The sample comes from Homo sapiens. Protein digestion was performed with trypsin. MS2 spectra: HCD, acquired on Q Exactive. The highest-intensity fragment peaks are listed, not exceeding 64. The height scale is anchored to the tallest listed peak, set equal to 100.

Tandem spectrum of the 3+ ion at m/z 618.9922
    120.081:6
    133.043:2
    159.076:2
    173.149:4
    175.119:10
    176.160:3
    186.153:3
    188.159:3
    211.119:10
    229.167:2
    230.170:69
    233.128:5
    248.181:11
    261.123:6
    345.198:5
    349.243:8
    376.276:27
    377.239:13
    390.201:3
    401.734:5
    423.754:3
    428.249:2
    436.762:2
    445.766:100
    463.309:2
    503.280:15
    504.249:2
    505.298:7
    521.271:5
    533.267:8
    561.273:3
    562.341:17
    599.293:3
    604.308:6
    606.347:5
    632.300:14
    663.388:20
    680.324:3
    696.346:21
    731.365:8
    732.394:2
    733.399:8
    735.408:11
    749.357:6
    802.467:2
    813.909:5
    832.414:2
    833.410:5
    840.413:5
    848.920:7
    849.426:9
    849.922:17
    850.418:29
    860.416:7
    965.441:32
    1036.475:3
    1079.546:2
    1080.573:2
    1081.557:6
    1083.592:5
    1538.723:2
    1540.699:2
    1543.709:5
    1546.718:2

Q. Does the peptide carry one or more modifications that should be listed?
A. Yes, the peptide carries a TMT 6/10/11-plex tag on the N-terminus and a TMT 6/10/11-plex tag on K12.

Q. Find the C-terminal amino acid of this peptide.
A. K (lysine).

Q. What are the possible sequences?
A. (tmt)-FQTEDDARTGEK(tmt), firm, 99%

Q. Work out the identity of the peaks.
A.
445.766: y6²⁺
230.170: tag ion
965.441: b6
850.418: b5
376.276: y1
663.388: y4
562.341: y3
503.280: y7²⁺
377.239: b1
349.243: a1
505.298: b2
120.081: F immonium
606.347: b3
401.734: y5-NH3²⁺
1036.475: b7
159.076: int(TG)
436.762: y6-H2O²⁺
802.467: y5-NH3

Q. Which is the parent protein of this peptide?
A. Protein scribble homolog (SCRIB, Q14160), residues 398 to 409.

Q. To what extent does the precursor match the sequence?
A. Expected m/z 618.9914; deviation +1.2 ppm.

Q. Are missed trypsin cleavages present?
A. 1 missed: after R8.